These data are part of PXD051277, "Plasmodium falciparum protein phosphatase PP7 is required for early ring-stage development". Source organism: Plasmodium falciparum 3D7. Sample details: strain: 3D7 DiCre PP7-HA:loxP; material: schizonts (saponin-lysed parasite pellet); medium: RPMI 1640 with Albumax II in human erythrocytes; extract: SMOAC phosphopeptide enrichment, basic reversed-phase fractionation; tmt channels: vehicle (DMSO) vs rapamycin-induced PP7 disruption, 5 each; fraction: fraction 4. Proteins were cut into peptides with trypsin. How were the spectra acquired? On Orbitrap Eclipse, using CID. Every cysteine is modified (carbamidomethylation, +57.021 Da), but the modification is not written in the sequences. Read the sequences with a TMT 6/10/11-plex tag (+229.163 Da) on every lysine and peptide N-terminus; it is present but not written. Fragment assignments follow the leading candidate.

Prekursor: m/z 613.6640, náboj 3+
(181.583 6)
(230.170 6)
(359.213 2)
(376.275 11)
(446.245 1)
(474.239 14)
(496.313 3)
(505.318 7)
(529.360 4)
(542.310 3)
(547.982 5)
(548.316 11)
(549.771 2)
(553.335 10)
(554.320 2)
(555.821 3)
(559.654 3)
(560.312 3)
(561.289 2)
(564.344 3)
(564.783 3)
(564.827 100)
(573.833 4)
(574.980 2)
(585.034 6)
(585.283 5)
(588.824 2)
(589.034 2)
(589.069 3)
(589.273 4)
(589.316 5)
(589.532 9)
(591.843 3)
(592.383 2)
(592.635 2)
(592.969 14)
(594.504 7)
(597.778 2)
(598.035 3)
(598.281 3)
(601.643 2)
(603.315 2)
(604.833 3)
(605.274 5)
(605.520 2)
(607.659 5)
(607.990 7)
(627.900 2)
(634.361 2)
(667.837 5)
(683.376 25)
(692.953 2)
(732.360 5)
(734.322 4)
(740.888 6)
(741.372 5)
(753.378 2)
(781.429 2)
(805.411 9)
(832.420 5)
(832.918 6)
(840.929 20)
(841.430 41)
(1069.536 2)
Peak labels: 376.275 (y1) | 505.318 (y2) | 634.361 (y3) | 496.313 (y4²⁺) | 553.335 (y5²⁺) | 683.376 (y7²⁺) | 740.888 (y8²⁺) | 359.213 (b1) | 474.239 (b2) | 605.274 (b3) | 734.322 (b4) | 603.315 (b6²⁺) | 667.837 (b7²⁺) | 732.360 (b8²⁺) | 446.245 (a2) | 607.659 (parent-H2O³⁺) | 607.990 (parent-NH3³⁺) | 230.170 (cleaved tag)
Top hit: EDMENKEEK
Confidence in the match: 99%
Could also be: none in contention
Mass error: +0.1 ppm; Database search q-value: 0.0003; Protein: Rhoptry-associated membrane antigen (PF3D7_0707300, C0H4M0); Order not shown by the fragments: none